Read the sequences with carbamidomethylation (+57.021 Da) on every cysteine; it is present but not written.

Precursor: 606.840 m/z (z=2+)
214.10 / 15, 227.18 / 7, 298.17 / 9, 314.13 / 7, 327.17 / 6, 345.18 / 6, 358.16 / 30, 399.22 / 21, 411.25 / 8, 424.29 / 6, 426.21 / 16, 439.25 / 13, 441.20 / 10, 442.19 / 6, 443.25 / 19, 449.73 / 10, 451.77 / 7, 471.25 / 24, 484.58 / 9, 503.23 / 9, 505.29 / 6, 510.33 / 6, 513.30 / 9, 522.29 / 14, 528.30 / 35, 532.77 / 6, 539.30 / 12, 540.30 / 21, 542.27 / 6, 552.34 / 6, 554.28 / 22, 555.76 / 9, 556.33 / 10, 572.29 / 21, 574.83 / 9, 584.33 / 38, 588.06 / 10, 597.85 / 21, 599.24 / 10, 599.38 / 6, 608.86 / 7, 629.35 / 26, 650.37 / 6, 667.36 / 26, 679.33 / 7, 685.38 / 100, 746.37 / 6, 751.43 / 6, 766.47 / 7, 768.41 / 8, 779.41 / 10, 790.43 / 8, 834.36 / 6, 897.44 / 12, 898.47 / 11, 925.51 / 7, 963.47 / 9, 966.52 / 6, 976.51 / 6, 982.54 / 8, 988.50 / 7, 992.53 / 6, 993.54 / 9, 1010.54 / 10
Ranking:
#1 LEDLLTPDIIA - 99%
Mods: none
Monoisotopic mass: 1211.6649 Da
Matched intensity: 41%
Cleavages seen: 5 of 10
Ion assignments: b3 at 358.16, internal PDII at 439.25, a4 at 443.25, b4 at 471.25, y5 at 528.30, a5 at 556.33, b5 at 584.33, y6 at 629.35, b6-H2O at 667.36, b6 at 685.38, b9-H2O at 992.53, b9 at 1010.54

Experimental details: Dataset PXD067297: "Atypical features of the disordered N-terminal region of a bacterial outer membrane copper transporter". Sample organism: Caulobacter vibrioides NA1000. Recorded for this sample: strain: NA1000; medium: PYE. Protein digestion was performed with trypsin. The measurements were made on timsTOF Pro.